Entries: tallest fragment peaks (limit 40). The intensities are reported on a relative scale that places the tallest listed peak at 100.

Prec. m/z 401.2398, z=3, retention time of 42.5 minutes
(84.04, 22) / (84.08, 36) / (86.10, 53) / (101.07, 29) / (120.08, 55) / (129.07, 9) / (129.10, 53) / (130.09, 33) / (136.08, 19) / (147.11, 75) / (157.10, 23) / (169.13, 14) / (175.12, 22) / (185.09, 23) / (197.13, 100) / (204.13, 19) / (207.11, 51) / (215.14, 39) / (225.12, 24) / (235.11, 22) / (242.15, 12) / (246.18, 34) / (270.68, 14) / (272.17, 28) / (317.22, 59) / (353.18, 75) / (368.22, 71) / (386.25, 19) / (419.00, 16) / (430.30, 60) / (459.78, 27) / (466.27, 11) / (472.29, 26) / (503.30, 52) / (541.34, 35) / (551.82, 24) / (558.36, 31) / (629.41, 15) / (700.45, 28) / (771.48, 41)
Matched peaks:
b2	197.13
y1	147.11
y11+++	368.22
y3	317.22
immonium F	120.08
immonium L/I	86.10
y1-H2O	129.10
y10++	503.30
internal-SF-CO	207.11
y8	771.48
immonium K-NH3	84.08
y1-NH3	130.09
internal-AG-CO	101.07
y7	700.45
y9++	459.78
y11++	551.82
internal-PS	185.09
internal-PS-CO	157.10
internal-SF	235.11
y8++	386.25
y2	204.13
y6	629.41
a2	169.13
internal-AG	129.07
Ranked matches:
- VPSFAAGRVIGK	99%
Modified residues: none | Chemical formula: C55H92N16O14 | Monoisotopic mass: 1200.6979 Da | Mass error: -0.3 ppm | Backbone bonds with an ion: 9 of 11 | Residues whose order the peaks leave open: G7-V9

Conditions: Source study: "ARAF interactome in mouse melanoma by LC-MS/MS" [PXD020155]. Derived from Mus musculus. Recorded for this sample: strain: NRAS-mutated mouse melanoma cells; material: cultured melanoma cells; medium: HAM F-12 with 10% fetal bovine serum; extract: anti-ARAF immunoprecipitation, on-bead tryptic digest. The sample was digested using trypsin. The fragmentation method was HCD, and the measurements were made on Q Exactive HF-X.